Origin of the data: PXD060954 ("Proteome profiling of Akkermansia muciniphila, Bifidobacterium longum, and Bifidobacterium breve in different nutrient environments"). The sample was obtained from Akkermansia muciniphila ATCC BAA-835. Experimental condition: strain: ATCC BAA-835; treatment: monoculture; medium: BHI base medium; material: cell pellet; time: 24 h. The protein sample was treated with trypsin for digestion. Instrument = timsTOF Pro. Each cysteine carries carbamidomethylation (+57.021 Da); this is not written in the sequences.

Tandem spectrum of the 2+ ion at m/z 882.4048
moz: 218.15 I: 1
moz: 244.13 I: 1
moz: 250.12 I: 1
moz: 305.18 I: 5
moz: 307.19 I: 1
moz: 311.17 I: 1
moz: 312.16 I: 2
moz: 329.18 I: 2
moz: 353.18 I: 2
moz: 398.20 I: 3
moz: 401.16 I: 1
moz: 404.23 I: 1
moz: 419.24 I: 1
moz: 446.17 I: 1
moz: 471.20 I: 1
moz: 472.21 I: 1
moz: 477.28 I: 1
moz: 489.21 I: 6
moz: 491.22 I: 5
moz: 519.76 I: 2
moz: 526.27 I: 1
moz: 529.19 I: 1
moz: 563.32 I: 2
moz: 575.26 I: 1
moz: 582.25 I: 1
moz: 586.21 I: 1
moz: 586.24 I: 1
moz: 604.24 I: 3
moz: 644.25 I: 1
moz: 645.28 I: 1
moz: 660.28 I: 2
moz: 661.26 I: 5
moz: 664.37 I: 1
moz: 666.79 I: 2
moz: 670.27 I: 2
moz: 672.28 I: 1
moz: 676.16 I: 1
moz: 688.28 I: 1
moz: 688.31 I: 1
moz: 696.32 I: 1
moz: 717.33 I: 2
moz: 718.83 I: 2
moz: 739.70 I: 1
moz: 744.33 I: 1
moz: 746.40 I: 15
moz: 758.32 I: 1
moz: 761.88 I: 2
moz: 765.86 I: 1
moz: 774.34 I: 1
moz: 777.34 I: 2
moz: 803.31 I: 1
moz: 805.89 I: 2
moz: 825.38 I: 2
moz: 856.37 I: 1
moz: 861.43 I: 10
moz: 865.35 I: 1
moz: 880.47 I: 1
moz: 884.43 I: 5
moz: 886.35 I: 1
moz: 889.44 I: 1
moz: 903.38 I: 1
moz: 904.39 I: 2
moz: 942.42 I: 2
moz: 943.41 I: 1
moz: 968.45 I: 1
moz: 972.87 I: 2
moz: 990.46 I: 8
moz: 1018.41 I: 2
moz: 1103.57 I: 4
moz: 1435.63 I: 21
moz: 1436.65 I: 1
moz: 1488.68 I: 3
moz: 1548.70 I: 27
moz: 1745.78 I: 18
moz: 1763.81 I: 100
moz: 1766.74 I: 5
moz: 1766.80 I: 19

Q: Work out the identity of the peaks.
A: 218.15 (y2), 305.18 (y3), 311.17 (b3-H2O), 312.16 (b3-NH3), 329.18 (b3), 446.17 (int LCN(deam)G), 471.20 (b4-H2O), 489.21 (b4), 586.24 (b5-H2O), 604.24 (b5), 661.26 (b6), 746.40 (y8), 765.86 (y15-H2O²⁺), 774.34 (b7), 825.38 (y16²⁺), 861.43 (y9), 886.35 (b8-NH3), 903.38 (b8), 990.46 (y10), 1018.41 (b9), 1103.57 (y11), 1435.63 (y14), 1548.70 (y15), 1763.81 (prec)

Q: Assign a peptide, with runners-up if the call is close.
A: NTLCN(deam)GIEDPSSAVSAK
Confidence in the match: almost certain